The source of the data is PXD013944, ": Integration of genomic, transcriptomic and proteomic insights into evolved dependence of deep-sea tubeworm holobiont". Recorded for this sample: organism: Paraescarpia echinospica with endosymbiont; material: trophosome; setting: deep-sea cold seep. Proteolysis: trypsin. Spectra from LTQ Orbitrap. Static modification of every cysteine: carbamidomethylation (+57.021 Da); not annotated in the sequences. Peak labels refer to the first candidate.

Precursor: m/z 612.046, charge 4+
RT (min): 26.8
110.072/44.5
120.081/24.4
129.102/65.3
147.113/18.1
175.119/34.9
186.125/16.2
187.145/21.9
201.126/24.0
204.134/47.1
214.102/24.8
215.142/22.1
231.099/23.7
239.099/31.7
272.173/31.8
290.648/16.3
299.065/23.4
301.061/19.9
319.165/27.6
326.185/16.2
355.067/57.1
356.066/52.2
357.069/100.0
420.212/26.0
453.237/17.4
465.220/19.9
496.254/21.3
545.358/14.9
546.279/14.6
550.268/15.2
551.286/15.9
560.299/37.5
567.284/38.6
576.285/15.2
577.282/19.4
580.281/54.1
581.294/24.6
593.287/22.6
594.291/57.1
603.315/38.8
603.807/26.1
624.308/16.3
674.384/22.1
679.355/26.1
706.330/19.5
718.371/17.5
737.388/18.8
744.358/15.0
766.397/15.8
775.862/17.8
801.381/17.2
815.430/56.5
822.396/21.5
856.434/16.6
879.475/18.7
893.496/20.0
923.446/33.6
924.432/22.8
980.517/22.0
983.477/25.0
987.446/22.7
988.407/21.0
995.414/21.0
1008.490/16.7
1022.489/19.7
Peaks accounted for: imm. H (110.072); imm. F (120.081); y1-18 (129.102); y1 (147.113); b2 (186.125); y2 (204.134); b5^2+ (290.648); y3 (319.165); y4 (420.212); b12^3+ (453.237); y5 (567.284); b16^3+ (577.282); b5 (580.281); b6 (679.355); y14^2+ (775.862); b16-18^2+ (856.434); b8 (893.496); y17-18^2+ (923.446); y10-64 (1022.489)
Peptide call: GKEQHVTLPTHEVGESM[Oxidation]FTDGK isolated at M+2 - 95%
Elemental formula: C104H163N29O37S
Cleavages seen: 11 of 21
Residues the ladder does not order: G1-K2, E3-H5, T7-L8, P9-E12, V13-S16